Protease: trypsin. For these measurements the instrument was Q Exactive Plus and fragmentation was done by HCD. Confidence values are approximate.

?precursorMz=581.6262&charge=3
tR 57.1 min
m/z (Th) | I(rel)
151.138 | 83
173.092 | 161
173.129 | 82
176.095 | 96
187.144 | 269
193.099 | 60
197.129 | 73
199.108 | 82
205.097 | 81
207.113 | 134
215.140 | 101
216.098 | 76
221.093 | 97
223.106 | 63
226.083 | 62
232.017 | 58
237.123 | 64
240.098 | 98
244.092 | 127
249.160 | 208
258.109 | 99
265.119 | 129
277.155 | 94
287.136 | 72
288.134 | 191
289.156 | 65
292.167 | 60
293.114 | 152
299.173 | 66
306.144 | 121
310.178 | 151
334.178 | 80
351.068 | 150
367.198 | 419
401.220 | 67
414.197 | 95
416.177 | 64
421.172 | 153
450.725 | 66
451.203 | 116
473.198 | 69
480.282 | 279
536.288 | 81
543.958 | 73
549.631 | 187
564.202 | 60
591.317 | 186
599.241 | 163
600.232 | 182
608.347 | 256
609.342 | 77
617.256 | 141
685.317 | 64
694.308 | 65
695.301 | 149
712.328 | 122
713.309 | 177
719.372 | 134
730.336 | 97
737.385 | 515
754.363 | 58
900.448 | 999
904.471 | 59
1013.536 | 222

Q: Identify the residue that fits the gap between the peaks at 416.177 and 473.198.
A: Peak-to-peak difference 57.021; matches glycine (G), residue mass 57.021.

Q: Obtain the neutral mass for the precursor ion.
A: 1741.857 Da, which is the difference m/z − 1.00728 multiplied by 3.

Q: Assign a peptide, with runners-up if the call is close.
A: TANEGGSLLYEQLGYK - very high

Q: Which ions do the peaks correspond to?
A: 173.092 -> b2, 193.099 -> int. GY-CO, 216.098 -> int. NE-CO, 221.093 -> int. GY, 226.083 -> int. NE-H2O, 240.098 -> int. EQ-H2O, 244.092 -> int. NE, 249.160 -> int. LY-CO, 258.109 -> int. EQ, 265.119 -> int. YE-CO, 277.155 -> int. LY, 287.136 -> b3, 292.167 -> y2-H2O, 293.114 -> int. YE, 299.173 -> int. QLG, 310.178 -> y2, 334.178 -> int. LGY, 367.198 -> y3, 416.177 -> b4, 421.172 -> int. YEQ, 450.725 -> y7^2, 473.198 -> b5, 480.282 -> y4, 591.317 -> y5-NH3, 599.241 -> b7-H2O, 600.232 -> b7-NH3, 608.347 -> y5, 617.256 -> b7, 712.328 -> b8-H2O, 713.309 -> b8-NH3, 719.372 -> y6-H2O, 730.336 -> b8, 737.385 -> y6, 900.448 -> y7, 1013.536 -> y8

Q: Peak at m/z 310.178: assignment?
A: The ion y2 gives the peak at m/z 310.178; it corresponds to the last 2 residues (YK), charge 1+.

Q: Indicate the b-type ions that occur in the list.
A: b2, b3, b4, b5, b7 and b8.